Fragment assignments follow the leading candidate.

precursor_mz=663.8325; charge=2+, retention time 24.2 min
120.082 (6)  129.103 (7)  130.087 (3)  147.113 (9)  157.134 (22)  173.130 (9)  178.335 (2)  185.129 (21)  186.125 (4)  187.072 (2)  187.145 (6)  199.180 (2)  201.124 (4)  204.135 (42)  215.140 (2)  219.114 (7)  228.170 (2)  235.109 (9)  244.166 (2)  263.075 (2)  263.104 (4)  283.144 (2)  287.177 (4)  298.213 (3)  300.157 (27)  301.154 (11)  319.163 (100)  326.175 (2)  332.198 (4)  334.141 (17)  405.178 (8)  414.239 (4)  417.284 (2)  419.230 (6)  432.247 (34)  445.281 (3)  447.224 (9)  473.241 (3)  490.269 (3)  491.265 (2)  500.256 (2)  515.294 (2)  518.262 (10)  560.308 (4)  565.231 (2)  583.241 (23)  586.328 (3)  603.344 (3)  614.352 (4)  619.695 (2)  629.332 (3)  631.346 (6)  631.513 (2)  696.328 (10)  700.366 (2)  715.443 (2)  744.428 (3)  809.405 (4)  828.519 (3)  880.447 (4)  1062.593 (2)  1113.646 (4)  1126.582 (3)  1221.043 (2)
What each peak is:
147.113: y1 +K
204.135: y2 +G
319.163: y3 +D
432.247: y4 +L
583.241: y5 +C(+47.98)
696.328: y6 +L
809.405: y7 +L
880.447: y8 +A
185.129: b2 +LA
300.157: b3 +D
447.224: b4 +F
518.262: b5 +A
631.346: b6 +L
744.428: b7 +L
129.103: y1-H2O
130.087: y1-NH3
186.125: y2-H2O
301.154: y3-H2O
414.239: y4-H2O
565.231: y5-H2O
500.256: b5-H2O
157.134: a2
419.230: a4
490.269: a5
187.072: internal-AD
219.114: internal-FA
235.109: internal-DF-CO
263.104: internal-DF
298.213: internal-ALL
332.198: internal-FAL
334.141: internal-ADF
405.178: internal-ADFA
445.281: internal-FALL
120.082: immonium F
Possible identities:
#1 LADFALLC(+47.98)LDGK - 0.90
Modifications: trioxidation on C8
Formula: C58H95N13O20S
Monoisotopic mass: 1325.6537 Da
Share of listed intensity explained: 84%
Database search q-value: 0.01
Protein: Lactotransferrin (LTF, P02788)
Location: 587-598
Taxon: Homo sapiens
Measured neutral mass: 1325.650 Da
Residues the ladder does not order: L1-A2

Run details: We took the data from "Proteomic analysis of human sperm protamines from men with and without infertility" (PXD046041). Source species: Homo sapiens. The study assesses protamine isoforms and post-translational modifications in human sperm to find how they differ in infertile men with reduced sperm motility or low sperm count. Sperm from fertile normozoospermic men, infertile asthenozoospermic men and infertile oligoasthenoteratozoospermic men were analysed by top-down and bottom-up LC-MS. These bottom-up runs digest gel-isolated protamine bands with trypsin, chymotrypsin or elastase. Sample conditions: material: sperm; extract: acid-extracted protamines, gel bands of protamine 1 and 2. Digestion was done with trypsin. MS/MS acquired on Orbitrap Fusion Lumos.